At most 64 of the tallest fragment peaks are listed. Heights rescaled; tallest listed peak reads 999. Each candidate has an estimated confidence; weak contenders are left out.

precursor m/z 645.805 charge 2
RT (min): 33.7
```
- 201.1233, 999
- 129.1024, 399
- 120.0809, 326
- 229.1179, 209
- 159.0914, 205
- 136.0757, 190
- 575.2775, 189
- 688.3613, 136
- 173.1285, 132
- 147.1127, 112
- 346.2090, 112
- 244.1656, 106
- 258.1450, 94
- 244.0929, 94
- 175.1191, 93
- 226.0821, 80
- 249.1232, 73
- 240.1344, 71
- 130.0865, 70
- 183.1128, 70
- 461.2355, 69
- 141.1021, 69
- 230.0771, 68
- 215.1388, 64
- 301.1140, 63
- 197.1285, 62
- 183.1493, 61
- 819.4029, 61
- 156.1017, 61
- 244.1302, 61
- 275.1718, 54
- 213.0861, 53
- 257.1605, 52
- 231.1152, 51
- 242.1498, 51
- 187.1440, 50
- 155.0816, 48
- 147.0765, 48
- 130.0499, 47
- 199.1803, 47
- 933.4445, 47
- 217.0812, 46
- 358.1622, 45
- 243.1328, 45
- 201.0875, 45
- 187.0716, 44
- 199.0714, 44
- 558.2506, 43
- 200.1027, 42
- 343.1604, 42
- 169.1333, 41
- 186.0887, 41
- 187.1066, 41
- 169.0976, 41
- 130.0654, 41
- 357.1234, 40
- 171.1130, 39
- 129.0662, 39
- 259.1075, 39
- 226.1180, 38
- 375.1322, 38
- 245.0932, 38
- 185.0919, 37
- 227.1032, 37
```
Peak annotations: 129.1024 y(1)-H2O, 130.0865 y(1)-NH3, 147.1127 y(1), 201.1233 a(2), 229.1179 b(2), 257.1605 y(2)-H2O, 258.1450 y(2)-NH3, 275.1718 y(2), 301.1140 internal NDA, 343.1604 internal IND, 346.2090 y(3), 357.1234 internal ENM-H2O, 358.1622 b(3), 375.1322 internal ENM, 461.2355 y(4), 558.2506 y(5)-NH3, 575.2775 y(5), 688.3613 y(6), 819.4029 y(7), 933.4445 y(8)
Rank 1: DIENMINDAQK (confidence 99%)
Monoisotopic mass: 1289.5922 Da
Share of listed intensity explained: 49%
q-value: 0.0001
Source protein: non-chaperonin molecular chaperone ATPase (AA0117_g8627, A0A177DPM7)
Protein positions: 519-529
Measured neutral mass: 1289.595 Da
Peptide ends: one end was not made by the enzyme
Order taken from the database: D1-I2

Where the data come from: Conditions of this sample: organism: Alternaria alternata; material: resting conidia. The proteins were cleaved with trypsin. Recorded on Q Exactive.